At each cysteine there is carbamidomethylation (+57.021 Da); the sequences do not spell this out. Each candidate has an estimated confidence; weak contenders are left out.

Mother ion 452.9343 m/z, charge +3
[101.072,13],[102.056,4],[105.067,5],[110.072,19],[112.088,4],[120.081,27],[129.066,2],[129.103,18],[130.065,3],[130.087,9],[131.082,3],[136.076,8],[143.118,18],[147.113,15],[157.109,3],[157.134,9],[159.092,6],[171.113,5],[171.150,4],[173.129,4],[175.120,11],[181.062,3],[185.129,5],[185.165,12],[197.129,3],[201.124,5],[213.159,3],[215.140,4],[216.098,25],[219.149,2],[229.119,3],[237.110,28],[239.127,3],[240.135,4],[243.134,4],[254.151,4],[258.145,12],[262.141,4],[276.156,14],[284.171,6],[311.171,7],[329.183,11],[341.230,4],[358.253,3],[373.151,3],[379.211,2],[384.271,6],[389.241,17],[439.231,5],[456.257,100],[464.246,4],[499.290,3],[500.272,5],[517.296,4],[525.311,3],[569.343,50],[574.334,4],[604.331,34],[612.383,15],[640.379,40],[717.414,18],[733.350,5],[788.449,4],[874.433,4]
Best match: RALDLALSQIEK
Confidence: 99%
Formula: C59H105N17O19
Calculated mass: 1355.7773 Da
Mass error: +2.8 ppm
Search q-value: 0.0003
Species: Nitrospira moscoviensis
Order not fixed by the main ion series: R1-L3
Ions assigned: Q immonium at 101.07; E immonium at 102.06; R-NH3 immonium at 112.09; y(1)-H2O at 129.10; y(1)-NH3 at 130.09; y(1) at 147.11; internal-AL-CO at 157.13; internal-LS-CO at 173.13; internal-AL at 185.13; internal-LS at 201.12; internal-IE-CO at 215.14; internal-SQ at 216.10; internal-LD at 229.12; internal-IE at 243.13; y(2)-H2O at 258.15; y(2) at 276.16; internal-LSQ-H2O at 311.17; internal-LSQ at 329.18; b(3) at 341.23; y(3) at 389.24; b(4)-NH3 at 439.23; b(4) at 456.26; y(4)-H2O at 499.29; y(4)-NH3 at 500.27; y(4) at 517.30; b(5) at 569.34; y(5) at 604.33; a(6) at 612.38; b(6) at 640.38; y(6) at 717.41; y(7) at 788.45

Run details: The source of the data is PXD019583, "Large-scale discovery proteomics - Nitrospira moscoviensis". Sample source (organism): Nitrospira moscoviensis. Sample details: strain: M-1; genome: NZ_CP011801.1; material: cells; medium: NOB mineral salts medium with nitrite; setting: membrane bioreactor, steady state; extract: membrane protein fraction (DDM solubilised). Protease used: trypsin. Measured on Q Exactive.